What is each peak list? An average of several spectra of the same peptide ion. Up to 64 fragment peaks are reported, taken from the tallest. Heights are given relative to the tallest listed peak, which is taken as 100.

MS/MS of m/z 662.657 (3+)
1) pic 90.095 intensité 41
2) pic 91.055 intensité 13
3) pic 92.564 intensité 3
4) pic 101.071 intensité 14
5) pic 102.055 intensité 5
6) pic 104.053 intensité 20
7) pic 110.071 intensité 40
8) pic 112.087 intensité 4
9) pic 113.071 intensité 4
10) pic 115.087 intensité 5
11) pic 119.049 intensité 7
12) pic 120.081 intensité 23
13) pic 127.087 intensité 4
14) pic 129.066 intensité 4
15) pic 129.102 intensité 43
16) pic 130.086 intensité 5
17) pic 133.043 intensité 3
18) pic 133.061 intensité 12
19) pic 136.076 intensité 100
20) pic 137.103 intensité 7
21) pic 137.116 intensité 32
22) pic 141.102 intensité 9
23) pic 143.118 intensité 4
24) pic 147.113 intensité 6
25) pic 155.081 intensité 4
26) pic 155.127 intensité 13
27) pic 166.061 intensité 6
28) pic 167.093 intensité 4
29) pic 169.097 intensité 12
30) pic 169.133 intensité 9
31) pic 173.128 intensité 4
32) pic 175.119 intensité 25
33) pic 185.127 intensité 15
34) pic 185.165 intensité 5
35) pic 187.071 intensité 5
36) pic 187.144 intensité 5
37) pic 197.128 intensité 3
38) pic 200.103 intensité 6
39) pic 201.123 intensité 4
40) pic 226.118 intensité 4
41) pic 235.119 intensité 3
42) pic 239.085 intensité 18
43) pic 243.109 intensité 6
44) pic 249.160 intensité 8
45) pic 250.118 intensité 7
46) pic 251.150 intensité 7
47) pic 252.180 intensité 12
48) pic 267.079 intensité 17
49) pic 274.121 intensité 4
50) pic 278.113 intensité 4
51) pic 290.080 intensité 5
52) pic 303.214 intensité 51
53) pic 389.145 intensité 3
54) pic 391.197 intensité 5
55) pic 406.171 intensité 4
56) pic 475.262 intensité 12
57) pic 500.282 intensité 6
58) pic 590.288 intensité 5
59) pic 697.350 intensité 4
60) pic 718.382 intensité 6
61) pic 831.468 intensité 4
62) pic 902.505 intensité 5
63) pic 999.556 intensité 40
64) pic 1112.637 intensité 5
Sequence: YCMAQNYLPAIKDGDKR, 99%
Calculated mass: 1984.9499 Da
Backbone bonds with an ion: 10 of 16
Species: Escherichia coli
Order not fixed by the main ion series: Y1-C2, M3-Y7, G14-D15
Assignments: 136.08 (imm(Y)) | 303.21 (y_2) | 999.56 (y_9) | 175.12 (y_1) | 104.05 (imm(M)) | 239.09 (a_2) | 267.08 (b_2) | 185.13 (int(AI)) | 101.07 (imm(Q)) | 475.26 (y_4) | 169.10 (int(PA)) | 141.10 (int(PA-CO)) | 250.12 (int(NY-CO)) | 243.11 (int(QN)) | 200.10 (int(AQ)) | 718.38 (y_6) | 500.28 (y_9(2+)) | 391.20 (int(NYL)) | 1112.64 (y_10) | 590.29 (y_5) | 902.51 (y_8) | 831.47 (y_7) | 406.17 (int(QNY)) | 278.11 (int(NY)) | 112.09 (imm(R-NH3))

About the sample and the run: The sample comes from Escherichia coli. Fragmentation | HCD.